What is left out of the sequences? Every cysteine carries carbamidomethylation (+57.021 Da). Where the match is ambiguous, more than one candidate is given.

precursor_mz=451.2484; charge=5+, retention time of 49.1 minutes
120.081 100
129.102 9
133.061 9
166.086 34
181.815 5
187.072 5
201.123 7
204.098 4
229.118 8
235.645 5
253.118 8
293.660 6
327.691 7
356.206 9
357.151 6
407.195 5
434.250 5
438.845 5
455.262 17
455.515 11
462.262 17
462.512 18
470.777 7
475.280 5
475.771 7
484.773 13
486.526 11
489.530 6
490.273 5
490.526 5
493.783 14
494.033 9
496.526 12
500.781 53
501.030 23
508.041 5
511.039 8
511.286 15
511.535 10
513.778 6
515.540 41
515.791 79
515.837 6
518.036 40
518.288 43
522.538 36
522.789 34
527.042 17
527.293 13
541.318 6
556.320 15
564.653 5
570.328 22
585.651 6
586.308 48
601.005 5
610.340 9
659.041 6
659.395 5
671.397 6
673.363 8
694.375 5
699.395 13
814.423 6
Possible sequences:
#1 GGRNLGRVGTIVSRERHPGSF (very strong)
Modified residues: none
Calculated monoisotopic mass: 2251.2046 Da
Bonds covered: 10 of 20
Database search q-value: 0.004
Taxon: Trichoplusia ni
Precursor neutral mass: 2251.206 Da
Explained peaks:
mz,ion
120.081,immonium F
166.086,y1
253.118,y2
356.206,b7^2
407.195,y4
434.250,b9^2
475.280,b14^3
475.771,b10-18^2
484.773,b10^2
541.318,b11^2
570.328,b16^3
585.651,y16^3
586.308,y10^2
694.375,b7-17

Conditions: The sample under study is from Trichoplusia ni. The sample: strain: High Five cells; material: purified recombinant human UBR4/KCMF1/CALM1 complex with copurified insect proteins; extract: HisTrap affinity and size-exclusion purification. Digestion: Asp-N. Which instrument and fragmentation? Orbitrap Exploris 480 and HCD.